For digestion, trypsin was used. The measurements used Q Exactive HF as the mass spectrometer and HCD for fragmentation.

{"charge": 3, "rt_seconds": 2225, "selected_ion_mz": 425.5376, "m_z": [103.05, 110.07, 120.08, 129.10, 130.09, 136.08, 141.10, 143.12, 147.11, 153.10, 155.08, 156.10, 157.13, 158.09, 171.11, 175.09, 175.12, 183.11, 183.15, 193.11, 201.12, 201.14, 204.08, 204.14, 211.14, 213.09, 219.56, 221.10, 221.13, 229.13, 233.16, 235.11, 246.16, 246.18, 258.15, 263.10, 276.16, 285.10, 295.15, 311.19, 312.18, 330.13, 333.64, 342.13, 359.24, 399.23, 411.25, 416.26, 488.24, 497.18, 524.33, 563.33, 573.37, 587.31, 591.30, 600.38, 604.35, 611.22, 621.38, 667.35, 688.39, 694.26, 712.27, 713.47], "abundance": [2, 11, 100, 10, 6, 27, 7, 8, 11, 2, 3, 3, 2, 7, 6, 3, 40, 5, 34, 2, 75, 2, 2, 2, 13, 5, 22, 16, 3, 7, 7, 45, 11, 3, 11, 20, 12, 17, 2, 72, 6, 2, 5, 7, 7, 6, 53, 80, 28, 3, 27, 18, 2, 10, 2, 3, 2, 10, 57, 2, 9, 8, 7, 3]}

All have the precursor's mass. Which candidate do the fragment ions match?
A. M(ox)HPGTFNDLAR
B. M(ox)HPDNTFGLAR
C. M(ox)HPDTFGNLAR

B fits best.

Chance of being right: 0.99
Explained peaks:
110.07  imm(H)
120.08  imm(F)
158.09  y1-NH3
175.12  y1
221.10  b2-CH4SO
229.13  y2-NH3
246.16  y2
285.10  b2
359.24  y3
399.23  y4-NH3
416.26  y4
497.18  b4
563.33  y5
611.22  b5
694.26  b6-H2O
712.27  b6